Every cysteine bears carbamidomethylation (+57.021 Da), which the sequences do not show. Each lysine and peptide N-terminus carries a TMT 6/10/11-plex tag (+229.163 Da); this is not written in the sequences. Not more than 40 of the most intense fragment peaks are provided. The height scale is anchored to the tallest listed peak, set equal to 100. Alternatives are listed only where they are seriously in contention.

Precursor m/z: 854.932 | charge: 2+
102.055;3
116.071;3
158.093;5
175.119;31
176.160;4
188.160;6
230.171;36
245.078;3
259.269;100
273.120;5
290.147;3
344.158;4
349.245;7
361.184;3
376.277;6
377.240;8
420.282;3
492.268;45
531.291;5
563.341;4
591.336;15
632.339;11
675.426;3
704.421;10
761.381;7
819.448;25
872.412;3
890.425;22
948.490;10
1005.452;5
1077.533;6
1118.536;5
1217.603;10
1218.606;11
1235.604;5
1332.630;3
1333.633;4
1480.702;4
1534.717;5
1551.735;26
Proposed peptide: FDVLDEETGLADR (almost certain, 99%)
Matched intensity: 66% | Cleavages seen: 12 of 12 | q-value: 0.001 | Protein: Alkyl hydroperoxide reductase C (ahpC, P80239) | Residues: 108-120 | Organism: Bacillus subtilis | Peptide ends: one end was not made by the enzyme | Order not fixed by the main ion series: none
Ions assigned:
- immonium E, 102.06
- y1-NH3+, 158.09
- y1+, 175.12
- whole tag, 230.17
- internal DE, 245.08
- y2-NH3+, 273.12
- y2+, 290.15
- y3-NH3+, 344.16
- a1+, 349.25
- y3+, 361.18
- b1+, 377.24
- b2+, 492.27
- y5+, 531.29
- a3+, 563.34
- b3+, 591.34
- y6+, 632.34
- b4+, 704.42
- y7+, 761.38
- b5+, 819.45
- y8-H2O+, 872.41
- y8+, 890.43
- b6+, 948.49
- y9+, 1005.45
- b7+, 1077.53
- y10+, 1118.54
- y11+, 1217.60
- y11+ M+1, 1218.61
- b9+, 1235.60
- y12+, 1332.63
- y12+ M+1, 1333.63

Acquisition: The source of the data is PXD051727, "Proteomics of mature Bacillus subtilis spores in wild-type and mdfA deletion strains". The sample is from Bacillus subtilis PY79. The sample: strain: PY79; material: mature spores; extract: high pH reversed-phase peptide fraction; fraction: 1. The enzyme used for digestion was trypsin. Measured on Orbitrap Fusion.